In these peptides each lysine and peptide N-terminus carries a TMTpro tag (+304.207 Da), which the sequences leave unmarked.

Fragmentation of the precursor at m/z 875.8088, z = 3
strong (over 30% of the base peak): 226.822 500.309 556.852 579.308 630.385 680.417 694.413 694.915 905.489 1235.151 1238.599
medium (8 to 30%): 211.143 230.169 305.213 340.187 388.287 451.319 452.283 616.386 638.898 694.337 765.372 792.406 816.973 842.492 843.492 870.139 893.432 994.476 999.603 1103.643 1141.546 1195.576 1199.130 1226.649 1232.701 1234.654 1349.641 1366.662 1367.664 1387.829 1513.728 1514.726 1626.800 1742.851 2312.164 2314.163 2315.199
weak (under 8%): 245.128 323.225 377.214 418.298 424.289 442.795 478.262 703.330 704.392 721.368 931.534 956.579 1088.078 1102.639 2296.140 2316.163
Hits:
1. FKDIFQPFTQADTTTTR [high, 99%]
Calculated monoisotopic mass: 2624.4095 Da | Precursor error: -1.9 ppm | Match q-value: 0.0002 | Protein match: histidine kinase (Bd3613, Q6MHD7) | Protein positions: 312-328 | Species: Bdellovibrio bacteriovorus | Precursor neutral mass: 2624.405 Da
Interpreted peaks: internal PF at 245.13; intact tag at 305.21; y3+ at 377.21; a1+ at 424.29; b2++ at 442.80; b1+ at 452.28; y4+ at 478.26; b3++ at 500.31; b4++ at 556.85; y5+ at 579.31; b5++ at 630.39; y6+ at 694.34; b6++ at 694.41; b6++ M+1 at 694.92; y7+ at 765.37; precursor-NH3+++ at 870.14; y8+ at 893.43; y9+ at 994.48; b3+ at 999.60; y10+ at 1141.55; y11+ at 1238.60; y12-NH3+ at 1349.64; y12+ at 1366.66; y12+ M+1 at 1367.66; b6+ at 1387.83; y13+ at 1513.73; y13+ M+1 at 1514.73; y14+ at 1626.80

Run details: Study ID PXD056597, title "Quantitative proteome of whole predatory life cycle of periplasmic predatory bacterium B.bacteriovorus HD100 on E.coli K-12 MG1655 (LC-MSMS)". The sample originates from Bdellovibrio bacteriovorus HD100. Conditions of this sample: strain: HD100 and K-12 MG1655; material: cell pellet; genotype: wild type; medium: Ca/HEPES buffer. Digestion protease: trypsin. Spectrometer: Orbitrap Fusion Lumos.